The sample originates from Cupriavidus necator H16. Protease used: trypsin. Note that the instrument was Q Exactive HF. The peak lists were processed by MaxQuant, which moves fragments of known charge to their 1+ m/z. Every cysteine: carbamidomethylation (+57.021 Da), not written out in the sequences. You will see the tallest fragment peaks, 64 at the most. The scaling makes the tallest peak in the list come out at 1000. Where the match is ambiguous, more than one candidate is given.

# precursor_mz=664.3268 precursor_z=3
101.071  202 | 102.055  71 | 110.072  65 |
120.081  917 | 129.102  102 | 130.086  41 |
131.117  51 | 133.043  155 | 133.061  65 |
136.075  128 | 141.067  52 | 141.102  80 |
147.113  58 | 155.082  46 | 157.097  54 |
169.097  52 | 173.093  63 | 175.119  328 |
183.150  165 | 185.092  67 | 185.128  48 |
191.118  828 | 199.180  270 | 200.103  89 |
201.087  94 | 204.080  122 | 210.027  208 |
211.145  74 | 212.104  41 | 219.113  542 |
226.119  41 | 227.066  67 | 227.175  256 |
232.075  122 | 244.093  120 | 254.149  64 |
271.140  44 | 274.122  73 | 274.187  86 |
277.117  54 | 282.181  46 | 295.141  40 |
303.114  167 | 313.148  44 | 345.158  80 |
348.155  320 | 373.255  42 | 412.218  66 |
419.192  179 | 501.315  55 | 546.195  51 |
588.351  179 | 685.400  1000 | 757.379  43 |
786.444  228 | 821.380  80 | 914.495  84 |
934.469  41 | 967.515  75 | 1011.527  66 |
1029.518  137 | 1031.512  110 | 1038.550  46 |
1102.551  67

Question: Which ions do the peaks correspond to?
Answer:
175.119,y1 +R
274.187,y2 +V
373.255,y3 +V
501.315,y4 +Q
588.351,y5 +S
685.400,y6 +P
786.444,y7 +T
914.495,y8 +Q
1029.518,y9 +D
219.113,b2 +AF
348.155,b3 +E
419.192,b4 +A
1011.527,y9-H2O
191.118,a2
157.097,int. PS-CO
173.093,int. EA-CO
185.092,int. PS
185.128,int. AL
200.103,int. AQ
201.087,int. EA
204.080,int. CA-CO
232.075,int. CA
244.093,int. QD
271.140,int. AAQ
274.122,int. LC
277.117,int. FE
303.114,int. CAA
345.158,int. ALC
412.218,int. PSQV
101.071,imm(Q)
102.055,imm(E)
120.081,imm(F)
133.043,imm(C(cam))

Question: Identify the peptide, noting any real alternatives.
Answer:
* AFEALCAAQDQTPSQVVR: very strong, 99%

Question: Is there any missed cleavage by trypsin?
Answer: No, none.

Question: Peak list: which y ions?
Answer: y1, y2, y3, y4, y5, y6, y7, y8 and y9.